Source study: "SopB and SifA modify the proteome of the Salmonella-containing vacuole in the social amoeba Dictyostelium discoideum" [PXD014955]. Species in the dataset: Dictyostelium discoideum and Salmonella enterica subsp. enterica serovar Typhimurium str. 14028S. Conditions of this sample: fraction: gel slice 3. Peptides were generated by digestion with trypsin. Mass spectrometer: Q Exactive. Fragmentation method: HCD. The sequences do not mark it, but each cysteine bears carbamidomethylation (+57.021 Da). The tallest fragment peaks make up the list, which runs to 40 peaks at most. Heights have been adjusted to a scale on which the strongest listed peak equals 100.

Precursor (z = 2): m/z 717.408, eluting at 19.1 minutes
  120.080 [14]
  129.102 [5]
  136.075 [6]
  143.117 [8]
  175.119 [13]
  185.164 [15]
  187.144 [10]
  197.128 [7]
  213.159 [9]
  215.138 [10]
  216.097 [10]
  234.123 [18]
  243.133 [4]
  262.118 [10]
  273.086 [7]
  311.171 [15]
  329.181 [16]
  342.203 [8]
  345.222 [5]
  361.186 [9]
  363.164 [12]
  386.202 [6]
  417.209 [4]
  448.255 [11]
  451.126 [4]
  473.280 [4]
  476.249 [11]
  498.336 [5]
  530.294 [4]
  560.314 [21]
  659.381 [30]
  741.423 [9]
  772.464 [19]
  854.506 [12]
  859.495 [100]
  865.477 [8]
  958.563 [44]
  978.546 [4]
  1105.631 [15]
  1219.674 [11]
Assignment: LTNFVSIVSQGLR (prob. 99%)
Modified residues: none
Bond coverage: 10 of 12
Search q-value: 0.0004
Neutral mass: 1432.801 Da
Order taken from the database: L1-T2, G11-L12
Peaks accounted for: 120.080 (immonium F); 175.119 (y1); 185.164 (internal IV-CO); 187.144 (a2); 197.128 (b2-H2O); 213.159 (internal IV); 215.138 (b2); 216.097 (internal TN); 234.123 (internal NF-CO); 262.118 (internal NF); 311.171 (b3-H2O); 329.181 (b3); 345.222 (y3); 361.186 (internal NFV); 363.164 (internal TNF); 386.202 (internal SQGL); 448.255 (a4); 473.280 (y4); 476.249 (b4); 560.314 (y5); 659.381 (y6); 772.464 (y7); 859.495 (y8); 958.563 (y9); 1105.631 (y10); 1219.674 (y11)